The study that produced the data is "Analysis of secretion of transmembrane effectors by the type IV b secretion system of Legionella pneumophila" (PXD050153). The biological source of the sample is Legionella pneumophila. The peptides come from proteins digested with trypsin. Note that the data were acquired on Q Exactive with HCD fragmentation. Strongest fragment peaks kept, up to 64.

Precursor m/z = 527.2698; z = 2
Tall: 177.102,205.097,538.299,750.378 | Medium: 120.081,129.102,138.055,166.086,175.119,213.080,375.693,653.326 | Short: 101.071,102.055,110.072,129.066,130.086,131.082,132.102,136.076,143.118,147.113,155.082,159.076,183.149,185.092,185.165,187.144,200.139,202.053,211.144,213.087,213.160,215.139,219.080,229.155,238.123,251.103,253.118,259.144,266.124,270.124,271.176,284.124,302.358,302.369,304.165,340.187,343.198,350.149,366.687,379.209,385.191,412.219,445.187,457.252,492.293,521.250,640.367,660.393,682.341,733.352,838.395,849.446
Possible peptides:
1. GFVPDSYLR (prob. 0.90)
Error: -3.8 ppm | Backbone bonds with an ion: 5 of 8 | Species: Legionella pneumophila | Measured neutral mass: 1052.525 Da | Specificity: one end was not made by the enzyme
Marked peaks: 120.081: imm F, 136.076: imm Y, 175.119: y1, 177.102: a2, 185.092: internal PD-CO, 205.097: b2, 213.087: internal PD, 251.103: internal SY, 271.176: y2-NH3, 304.165: b3, 366.687: y6-H2O++, 375.693: y6++, 538.299: y4, 653.326: y5, 733.352: y6-NH3, 750.378: y6, 849.446: y7